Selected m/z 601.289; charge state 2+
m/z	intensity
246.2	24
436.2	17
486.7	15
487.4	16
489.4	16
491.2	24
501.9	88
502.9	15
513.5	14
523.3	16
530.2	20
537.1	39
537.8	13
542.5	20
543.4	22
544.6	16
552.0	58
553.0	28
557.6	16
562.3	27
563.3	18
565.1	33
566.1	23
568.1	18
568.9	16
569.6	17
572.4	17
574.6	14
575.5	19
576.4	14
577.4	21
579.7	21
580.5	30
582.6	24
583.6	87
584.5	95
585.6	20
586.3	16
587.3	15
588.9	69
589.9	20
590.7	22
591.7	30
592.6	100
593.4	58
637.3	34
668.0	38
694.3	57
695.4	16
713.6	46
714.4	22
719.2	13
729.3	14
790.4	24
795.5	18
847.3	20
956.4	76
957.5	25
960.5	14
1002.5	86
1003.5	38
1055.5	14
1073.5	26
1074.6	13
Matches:
* KAPDADDQDVK (near certain, 99%)
Modified residues: none; Precursor neutral mass: 1200.563 Da
Assigned peaks:
246.2: y2
489.4: y4
501.9: y9 2+
586.3: y5-H2O
592.6: p-H2O 2+
790.4: y7
956.4: b9
957.5: b9 isotope
1002.5: y9
1003.5: y9 isotope
1055.5: b10
1073.5: y10
1074.6: y10 isotope

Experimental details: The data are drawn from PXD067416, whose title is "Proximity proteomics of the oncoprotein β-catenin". This one is from Homo sapiens. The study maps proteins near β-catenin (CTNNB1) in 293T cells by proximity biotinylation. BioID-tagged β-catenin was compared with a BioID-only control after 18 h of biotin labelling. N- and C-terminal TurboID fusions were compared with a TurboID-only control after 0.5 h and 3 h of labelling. Sample conditions: strain: HEK293T; material: cells, streptavidin pull-down of biotinylated proteins; treatment: biotin; dose: 50 µM biotin; time: 18 h biotin labelling; medium: DMEM with 10% fetal bovine serum. Proteins were digested with trypsin. Instrument: LTQ Orbitrap Velos, CID. Low-resolution MS/MS; allow 0.5 m/z on fragment masses.